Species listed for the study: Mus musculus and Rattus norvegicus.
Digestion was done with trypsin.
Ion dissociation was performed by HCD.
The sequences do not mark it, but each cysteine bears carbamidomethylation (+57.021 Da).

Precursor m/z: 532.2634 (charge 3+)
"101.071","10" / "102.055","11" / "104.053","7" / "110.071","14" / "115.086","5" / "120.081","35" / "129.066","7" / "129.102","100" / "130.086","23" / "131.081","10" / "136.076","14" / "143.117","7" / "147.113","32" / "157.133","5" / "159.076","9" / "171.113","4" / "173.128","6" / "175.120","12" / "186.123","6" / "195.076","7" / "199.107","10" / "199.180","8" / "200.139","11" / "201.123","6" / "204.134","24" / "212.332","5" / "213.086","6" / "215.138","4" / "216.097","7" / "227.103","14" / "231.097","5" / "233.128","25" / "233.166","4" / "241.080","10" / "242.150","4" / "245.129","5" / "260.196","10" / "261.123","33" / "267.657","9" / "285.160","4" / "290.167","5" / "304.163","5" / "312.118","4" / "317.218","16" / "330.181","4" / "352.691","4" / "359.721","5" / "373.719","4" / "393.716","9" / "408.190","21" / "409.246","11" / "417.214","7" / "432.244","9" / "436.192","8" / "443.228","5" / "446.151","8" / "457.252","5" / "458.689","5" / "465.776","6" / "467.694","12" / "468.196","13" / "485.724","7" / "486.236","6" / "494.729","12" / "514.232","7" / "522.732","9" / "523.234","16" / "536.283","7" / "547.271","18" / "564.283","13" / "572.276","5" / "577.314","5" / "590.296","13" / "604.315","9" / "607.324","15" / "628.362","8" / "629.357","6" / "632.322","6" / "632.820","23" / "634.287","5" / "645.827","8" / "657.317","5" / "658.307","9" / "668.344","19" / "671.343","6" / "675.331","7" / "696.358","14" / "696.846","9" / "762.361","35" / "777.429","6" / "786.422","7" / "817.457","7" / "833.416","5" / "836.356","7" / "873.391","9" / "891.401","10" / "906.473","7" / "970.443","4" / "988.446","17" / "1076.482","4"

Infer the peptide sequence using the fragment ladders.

Neutral mass 1593.768 Da (precursor m/z 532.2634, 3+).

y series, read from the C-terminus, beginning at water plus a proton (19.018):
y1 147.113: +128.095 = K
y2 204.134: +57.021 = G
y3 317.218: +113.084 = L/I
y4 432.244: +115.026 = D
y5 547.271: +115.027 = maybe D
y6 675.331: +128.060 = Q
y7 762.361: +87.030 = S
y8 891.401: +129.040 = E
Taking the last y ion from MH+ leaves 703.37 = an unresolved gap

b-ion series, N-terminus onward, starting at 1.007 (a proton):
b2 200.139: +199.132 = a mass that would fit A + K
b(n) 607.324: +407.185 = an unresolved gap
b(n) 833.416: +226.092 = a mass that would fit E + P

Across the two ladders, b 607.324 to the complement of y 891.401: 97.06 = P

The steps fix <gap 199.132><gap 407.185>PESQ<gap 115.027>DLGK, where a mass stands for residues that they leave open. L is written for L/I.

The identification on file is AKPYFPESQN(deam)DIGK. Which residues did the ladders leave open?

AK weighs 199.132, for the gap of 199.132.
PYF weighs 407.185, for the gap of 407.185.
N(deam) weighs 115.027, for the gap of 115.027.
Peptide mass: 1593.767 Da (calculated).

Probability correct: 0.98
Fragment assignments:
129.10: y1-H2O+
762.36: y7+
120.08: imm F
147.11: y1+
204.13: y2+
130.09: y1-NH3+
408.19: internal PYF
547.27: y5+
317.22: y3+
607.32: b5+
136.08: imm Y
590.30: b5-NH3+
494.73: y9++
102.06: imm E
200.14: b2+
891.40: y8+
101.07: imm Q
658.31: y6-NH3+
873.39: y8-H2O+
432.24: y4+
446.15: internal SQN(deam)D
675.33: y6+
536.28: internal KPYF
485.72: y9-H2O++
417.21: b7++
186.12: y2-H2O+
443.23: b4-NH3+
304.16: b5++
833.42: b7+
657.32: y6-H2O+
634.29: internal PYFPE
352.69: b6++
970.44: y9-H2O+